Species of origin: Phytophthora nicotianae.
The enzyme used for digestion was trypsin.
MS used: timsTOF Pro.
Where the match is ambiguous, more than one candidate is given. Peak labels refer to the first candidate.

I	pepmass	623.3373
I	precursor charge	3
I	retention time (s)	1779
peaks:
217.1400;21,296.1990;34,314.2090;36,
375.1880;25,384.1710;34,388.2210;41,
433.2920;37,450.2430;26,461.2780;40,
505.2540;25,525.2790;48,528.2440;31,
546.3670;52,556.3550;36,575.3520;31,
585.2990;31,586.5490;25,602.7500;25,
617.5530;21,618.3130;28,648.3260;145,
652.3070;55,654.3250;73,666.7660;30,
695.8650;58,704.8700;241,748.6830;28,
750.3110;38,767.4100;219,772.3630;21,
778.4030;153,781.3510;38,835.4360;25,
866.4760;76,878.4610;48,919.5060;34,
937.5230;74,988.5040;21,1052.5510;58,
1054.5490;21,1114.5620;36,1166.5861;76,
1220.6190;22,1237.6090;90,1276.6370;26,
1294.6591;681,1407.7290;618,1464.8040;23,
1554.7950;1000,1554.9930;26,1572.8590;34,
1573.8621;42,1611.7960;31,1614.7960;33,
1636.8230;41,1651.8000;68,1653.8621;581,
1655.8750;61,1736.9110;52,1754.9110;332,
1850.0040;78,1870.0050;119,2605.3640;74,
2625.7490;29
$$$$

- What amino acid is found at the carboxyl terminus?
  Lysine (K).

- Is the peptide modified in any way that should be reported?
  Negative.

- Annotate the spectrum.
  b3-H2O+ 296.1990, b3+ 314.2090, y4+ 388.2210, b4+ 461.2780, y5+ 525.2790, b5-H2O+ 556.3550, y6+ 654.3250, y14-NH3++ 695.8650, y7+ 767.4100, y8+ 866.4760, y9-H2O+ 919.5060, y9+ 937.5230, y10+ 1052.5510, y11+ 1166.5861, y12+ 1237.6090, y13-H2O+ 1276.6370, y13+ 1294.6591, y14+ 1407.7290, y15+ 1554.7950, y16-NH3+ 1636.8230, y16+ 1653.8621, y17-H2O+ 1736.9110, y17+ 1754.9110

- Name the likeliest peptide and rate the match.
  {"ITVFLGANDAVLEHGPSK": "99%"}

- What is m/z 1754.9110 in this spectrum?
  Ion: y17+. m/z: 1754.9110. Corresponds to the last 17 residues (TVFLGANDAVLEHGPSK), charge 1+.